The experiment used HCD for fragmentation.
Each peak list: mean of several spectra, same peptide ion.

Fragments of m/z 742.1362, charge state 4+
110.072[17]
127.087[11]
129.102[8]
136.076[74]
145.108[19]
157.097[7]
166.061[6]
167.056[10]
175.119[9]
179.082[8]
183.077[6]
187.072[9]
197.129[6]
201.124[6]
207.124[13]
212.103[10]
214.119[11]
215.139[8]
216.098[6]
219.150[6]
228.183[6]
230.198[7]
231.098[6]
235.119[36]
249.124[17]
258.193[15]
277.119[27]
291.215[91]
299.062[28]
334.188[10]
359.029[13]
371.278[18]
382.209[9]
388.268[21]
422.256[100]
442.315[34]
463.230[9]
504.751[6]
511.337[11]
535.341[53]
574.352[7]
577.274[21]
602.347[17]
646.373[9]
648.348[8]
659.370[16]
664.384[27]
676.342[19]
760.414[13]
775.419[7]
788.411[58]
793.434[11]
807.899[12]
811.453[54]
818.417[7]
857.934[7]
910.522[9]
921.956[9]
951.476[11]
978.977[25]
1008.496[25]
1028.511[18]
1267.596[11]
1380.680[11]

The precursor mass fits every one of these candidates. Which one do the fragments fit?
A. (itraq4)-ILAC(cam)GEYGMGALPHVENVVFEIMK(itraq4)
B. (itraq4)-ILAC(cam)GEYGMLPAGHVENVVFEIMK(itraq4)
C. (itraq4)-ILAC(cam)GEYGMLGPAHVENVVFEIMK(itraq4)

A, sequence (itraq4)-ILAC(cam)GEYGMGALPHVENVVFEIMK(itraq4).

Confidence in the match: secure, 99%
What each peak is: [(110.07, "imm(H)"), (136.08, "imm(Y)"), (145.11, "cleaved tag"), (187.07, "internal GE"), (207.12, "internal PH-CO"), (214.12, "internal NV"), (230.20, "a(1)"), (235.12, "internal PH"), (249.12, "internal FE-CO"), (258.19, "b(1)"), (277.12, "internal FE"), (291.22, "y(1)"), (334.19, "internal PHV"), (371.28, "b(2)"), (422.26, "y(2)"), (442.32, "b(3)"), (463.23, "internal PHVE"), (535.34, "y(3)"), (574.35, "a(4)"), (577.27, "internal PHVEN"), (602.35, "b(4)"), (646.37, "y(4)-H2O"), (659.37, "b(5)"), (664.38, "y(4)"), (676.34, "internal PHVENV"), (760.41, "a(6)"), (788.41, "b(6)"), (793.43, "y(12) 2+"), (807.90, "b(14) 2+"), (811.45, "y(5)"), (910.52, "y(6)"), (921.96, "b(16) 2+"), (951.48, "b(7)"), (978.98, "b(17) 2+"), (1008.50, "b(8)"), (1028.51, "b(18) 2+"), (1267.60, "b(11)"), (1380.68, "b(12)")]